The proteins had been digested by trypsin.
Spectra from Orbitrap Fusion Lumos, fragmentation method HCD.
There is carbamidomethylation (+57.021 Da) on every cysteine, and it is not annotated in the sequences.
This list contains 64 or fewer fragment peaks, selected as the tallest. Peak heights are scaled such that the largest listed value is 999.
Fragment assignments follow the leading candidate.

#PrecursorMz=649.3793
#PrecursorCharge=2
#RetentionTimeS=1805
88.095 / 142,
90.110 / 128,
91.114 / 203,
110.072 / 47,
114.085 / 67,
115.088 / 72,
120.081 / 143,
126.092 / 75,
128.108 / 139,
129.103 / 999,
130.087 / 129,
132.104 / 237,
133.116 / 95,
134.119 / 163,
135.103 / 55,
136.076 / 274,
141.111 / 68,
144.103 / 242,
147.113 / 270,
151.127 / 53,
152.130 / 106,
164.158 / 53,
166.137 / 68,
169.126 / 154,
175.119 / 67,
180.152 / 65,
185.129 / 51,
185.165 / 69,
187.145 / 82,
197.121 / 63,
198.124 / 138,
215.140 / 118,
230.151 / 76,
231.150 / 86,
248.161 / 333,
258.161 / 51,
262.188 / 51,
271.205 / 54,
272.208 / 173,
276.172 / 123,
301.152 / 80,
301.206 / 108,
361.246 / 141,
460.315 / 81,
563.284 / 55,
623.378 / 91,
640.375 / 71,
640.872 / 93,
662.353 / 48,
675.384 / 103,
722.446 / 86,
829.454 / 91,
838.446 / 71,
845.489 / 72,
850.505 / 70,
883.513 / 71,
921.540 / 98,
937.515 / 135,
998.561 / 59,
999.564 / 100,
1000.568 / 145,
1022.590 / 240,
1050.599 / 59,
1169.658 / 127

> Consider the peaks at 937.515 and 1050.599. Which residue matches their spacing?
Difference 113.084, in line with leucine or isoleucine (L/I) (residue mass 113.084).

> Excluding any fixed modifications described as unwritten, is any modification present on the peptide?
None to report.

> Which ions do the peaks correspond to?
147.11 [y1 +K] | 248.16 [y2 +T] | 361.25 [y3 +L] | 460.32 [y4 +V] | 623.38 [y5 +Y] | 722.45 [y6 +V] | 850.51 [y7 +Q] | 921.54 [y8 +A] | 1022.59 [y9 +T] | 1169.66 [y10 +F] | 276.17 [b2 +KF] | 675.38 [b6] | 838.45 [b7 +Y] | 937.52 [b8 +V] | 1050.60 [b9 +L] | 129.10 [y1-18] | 130.09 [y1-17] | 230.15 [y2-18] | 258.16 [b2-18] | 640.38 [precursor-18^2+] | 640.87 [precursor-17^2+] | 301.15 [int TAQ] | 120.08 [Imm-F] | 136.08 [Imm-Y]

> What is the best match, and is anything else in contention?
KFTAQVYVLTK (99%)

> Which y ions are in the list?
y1, y2, y3, y4, y5, y6, y7, y8, y9 and y10.

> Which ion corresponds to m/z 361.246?
Ion: y3. m/z: 361.246. Corresponds to the last 3 residues (LTK), charge 1+.

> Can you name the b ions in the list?
b2, b6, b7, b8 and b9.

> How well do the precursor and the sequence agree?
Theory gives m/z 649.3794; the error is then -0.1 ppm.